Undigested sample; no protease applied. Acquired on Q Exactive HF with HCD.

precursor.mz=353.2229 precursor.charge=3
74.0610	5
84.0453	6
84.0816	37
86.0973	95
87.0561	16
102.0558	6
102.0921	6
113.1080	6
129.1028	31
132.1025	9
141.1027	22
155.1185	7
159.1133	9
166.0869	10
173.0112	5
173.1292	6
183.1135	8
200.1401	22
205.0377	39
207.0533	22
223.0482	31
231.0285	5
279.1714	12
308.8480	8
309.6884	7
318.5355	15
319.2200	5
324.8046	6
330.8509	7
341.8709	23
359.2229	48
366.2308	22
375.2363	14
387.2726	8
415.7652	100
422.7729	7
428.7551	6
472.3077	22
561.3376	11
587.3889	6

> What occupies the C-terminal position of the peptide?
Valine (V)

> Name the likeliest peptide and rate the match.
NLIRSVRTV (confidence 99%)

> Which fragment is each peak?
m/z 74.06: T immonium
m/z 86.10: L/I immonium
m/z 87.06: a1
m/z 200.14: a2
m/z 359.22: y6(2+)
m/z 375.24: y3
m/z 415.77: y7(2+)
m/z 472.31: y8(2+)
m/z 561.34: y5

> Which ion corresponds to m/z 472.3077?
m/z 472.3077: y8(2+), the last 8 residues (LIRSVRTV), charge 2+.